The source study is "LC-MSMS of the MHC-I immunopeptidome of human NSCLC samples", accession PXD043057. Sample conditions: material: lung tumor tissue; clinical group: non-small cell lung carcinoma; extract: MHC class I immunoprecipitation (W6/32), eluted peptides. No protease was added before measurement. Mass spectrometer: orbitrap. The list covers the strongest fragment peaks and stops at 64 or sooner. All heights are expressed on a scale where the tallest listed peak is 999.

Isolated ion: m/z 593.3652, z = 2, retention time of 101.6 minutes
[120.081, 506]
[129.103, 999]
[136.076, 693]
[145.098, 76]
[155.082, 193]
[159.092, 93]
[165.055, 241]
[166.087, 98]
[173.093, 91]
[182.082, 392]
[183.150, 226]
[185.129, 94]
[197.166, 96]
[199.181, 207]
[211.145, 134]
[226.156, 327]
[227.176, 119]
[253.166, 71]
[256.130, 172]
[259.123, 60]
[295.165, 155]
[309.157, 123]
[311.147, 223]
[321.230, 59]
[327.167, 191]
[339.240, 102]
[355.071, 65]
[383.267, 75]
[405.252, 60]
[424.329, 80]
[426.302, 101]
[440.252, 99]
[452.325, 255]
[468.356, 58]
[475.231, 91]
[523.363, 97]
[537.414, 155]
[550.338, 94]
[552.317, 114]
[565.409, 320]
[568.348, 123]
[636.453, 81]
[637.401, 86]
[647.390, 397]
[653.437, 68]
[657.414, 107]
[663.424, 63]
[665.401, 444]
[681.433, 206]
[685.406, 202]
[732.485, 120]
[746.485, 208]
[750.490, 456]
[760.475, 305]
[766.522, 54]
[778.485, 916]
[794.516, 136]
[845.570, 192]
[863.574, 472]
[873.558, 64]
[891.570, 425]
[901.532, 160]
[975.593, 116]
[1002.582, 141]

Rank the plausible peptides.
LPGTAPKLLIY
Estimated confidence: confident
Competing matches: -

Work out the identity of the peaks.
182.08 y1, 295.17 y2, 746.49 y6, 975.59 y9, 211.15 b2, 440.25 b5, 665.40 b7, 778.49 b8, 891.57 b9, 647.39 b7-H2O, 760.48 b8-H2O, 873.56 b9-H2O, 183.15 a2, 750.49 a8, 863.57 a9, 256.13 int PGT, 327.17 int PGTA, 339.24 int PKL, 452.33 int PKLL, 468.36 int KLLI, 552.32 int PGTAPK, 565.41 int PKLLI, 136.08 immonium Y

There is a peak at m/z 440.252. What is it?
m/z 440.252 = b5; the first 5 residues (LPGTA), charge 1+.